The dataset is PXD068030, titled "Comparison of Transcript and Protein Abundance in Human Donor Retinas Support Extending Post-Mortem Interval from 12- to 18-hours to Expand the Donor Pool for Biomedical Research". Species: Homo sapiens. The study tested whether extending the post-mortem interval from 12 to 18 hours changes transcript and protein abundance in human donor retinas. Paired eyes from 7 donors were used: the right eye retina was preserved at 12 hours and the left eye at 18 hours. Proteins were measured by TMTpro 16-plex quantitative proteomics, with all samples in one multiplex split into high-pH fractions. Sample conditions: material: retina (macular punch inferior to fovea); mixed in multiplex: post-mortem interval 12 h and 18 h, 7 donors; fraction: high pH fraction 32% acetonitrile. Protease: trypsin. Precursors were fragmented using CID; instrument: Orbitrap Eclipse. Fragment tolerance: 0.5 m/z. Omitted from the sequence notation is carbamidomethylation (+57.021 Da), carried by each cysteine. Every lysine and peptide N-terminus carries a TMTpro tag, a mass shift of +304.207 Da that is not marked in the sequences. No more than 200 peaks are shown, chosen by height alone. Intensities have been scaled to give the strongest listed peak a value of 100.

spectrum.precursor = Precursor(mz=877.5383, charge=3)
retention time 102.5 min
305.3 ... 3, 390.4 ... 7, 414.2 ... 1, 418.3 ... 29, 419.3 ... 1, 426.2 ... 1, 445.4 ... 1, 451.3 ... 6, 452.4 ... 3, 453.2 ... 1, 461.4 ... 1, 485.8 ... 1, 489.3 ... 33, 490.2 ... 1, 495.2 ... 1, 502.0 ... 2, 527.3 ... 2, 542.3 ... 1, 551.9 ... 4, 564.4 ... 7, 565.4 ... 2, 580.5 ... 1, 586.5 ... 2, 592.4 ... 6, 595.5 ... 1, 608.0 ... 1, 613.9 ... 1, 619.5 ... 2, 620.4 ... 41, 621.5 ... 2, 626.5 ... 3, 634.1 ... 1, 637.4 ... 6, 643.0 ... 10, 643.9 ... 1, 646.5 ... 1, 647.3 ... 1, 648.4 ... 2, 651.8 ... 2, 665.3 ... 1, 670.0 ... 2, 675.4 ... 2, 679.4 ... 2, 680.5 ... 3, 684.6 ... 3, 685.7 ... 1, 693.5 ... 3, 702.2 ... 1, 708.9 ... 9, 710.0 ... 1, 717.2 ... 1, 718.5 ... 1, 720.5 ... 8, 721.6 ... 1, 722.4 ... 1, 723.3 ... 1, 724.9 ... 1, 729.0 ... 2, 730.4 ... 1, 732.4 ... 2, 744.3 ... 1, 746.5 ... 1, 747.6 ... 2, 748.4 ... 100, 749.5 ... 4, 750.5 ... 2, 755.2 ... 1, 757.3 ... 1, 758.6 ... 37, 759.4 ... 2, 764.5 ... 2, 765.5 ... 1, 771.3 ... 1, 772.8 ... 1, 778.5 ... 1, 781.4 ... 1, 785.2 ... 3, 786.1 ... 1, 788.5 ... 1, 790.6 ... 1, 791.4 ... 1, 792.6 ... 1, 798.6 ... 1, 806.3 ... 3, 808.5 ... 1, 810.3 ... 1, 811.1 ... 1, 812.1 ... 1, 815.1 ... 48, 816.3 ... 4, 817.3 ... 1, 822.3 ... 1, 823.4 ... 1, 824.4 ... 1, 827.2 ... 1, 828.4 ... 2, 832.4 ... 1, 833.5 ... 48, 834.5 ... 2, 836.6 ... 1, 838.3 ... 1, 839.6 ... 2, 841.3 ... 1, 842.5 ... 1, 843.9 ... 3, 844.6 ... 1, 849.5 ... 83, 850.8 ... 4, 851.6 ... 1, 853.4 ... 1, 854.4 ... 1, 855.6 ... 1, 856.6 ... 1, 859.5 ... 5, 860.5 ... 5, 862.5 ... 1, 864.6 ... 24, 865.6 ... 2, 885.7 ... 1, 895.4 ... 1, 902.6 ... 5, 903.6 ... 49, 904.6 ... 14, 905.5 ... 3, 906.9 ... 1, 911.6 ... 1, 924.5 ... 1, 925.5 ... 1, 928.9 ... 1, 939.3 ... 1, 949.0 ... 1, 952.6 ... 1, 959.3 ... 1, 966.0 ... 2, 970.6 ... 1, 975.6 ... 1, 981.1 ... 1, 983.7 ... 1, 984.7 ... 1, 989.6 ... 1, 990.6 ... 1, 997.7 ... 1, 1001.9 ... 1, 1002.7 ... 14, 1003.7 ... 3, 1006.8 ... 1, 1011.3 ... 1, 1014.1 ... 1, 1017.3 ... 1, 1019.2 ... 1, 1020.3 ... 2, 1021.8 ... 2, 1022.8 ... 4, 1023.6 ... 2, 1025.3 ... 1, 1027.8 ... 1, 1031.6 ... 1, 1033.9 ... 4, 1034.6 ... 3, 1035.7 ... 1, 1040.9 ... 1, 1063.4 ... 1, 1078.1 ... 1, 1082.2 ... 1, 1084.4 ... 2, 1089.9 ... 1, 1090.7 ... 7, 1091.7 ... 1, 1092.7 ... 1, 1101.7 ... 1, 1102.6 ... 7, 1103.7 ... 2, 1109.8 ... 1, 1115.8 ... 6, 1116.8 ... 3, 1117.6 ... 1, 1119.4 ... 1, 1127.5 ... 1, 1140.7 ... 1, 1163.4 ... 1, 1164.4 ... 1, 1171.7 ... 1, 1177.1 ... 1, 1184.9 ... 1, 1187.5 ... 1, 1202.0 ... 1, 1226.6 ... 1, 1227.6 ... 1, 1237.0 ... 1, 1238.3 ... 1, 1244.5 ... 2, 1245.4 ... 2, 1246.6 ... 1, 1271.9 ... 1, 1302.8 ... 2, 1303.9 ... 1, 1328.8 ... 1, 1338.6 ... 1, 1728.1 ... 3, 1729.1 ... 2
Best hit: TLQVENISIGGVLVPLELK - probable, 90%
Modified residues: only the fixed ones
Elemental formula: C108[13C]14H210N24[15N]4O34
Precursor mass error: +0.6 ppm
Explained intensity: 31%
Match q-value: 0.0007
Protein's organism: Homo sapiens
Neutral mass: 2629.593 Da
Assignments:
- y(1), 451.3
- y(6)++, 502.0
- y(2), 564.4
- y(2) 13C, 565.4
- b(9)-H2O++, 643.0
- b(9)++, 651.8
- y(3)-H2O, 675.4
- b(10)++, 680.5
- y(3), 693.5
- b(11)++, 708.9
- b(12)++, 758.6
- b(13)++, 815.1
- b(14)++, 864.6
- y(5), 903.6
- y(5) 13C, 904.6
- y(6), 1002.7
- y(6) 13C, 1003.7
- b(18)++, 1090.7
- b(7), 1102.6
- b(7) 13C, 1103.7
- y(7), 1115.8
- y(7) 13C, 1116.8
- b(14), 1728.1
- b(14) 13C, 1729.1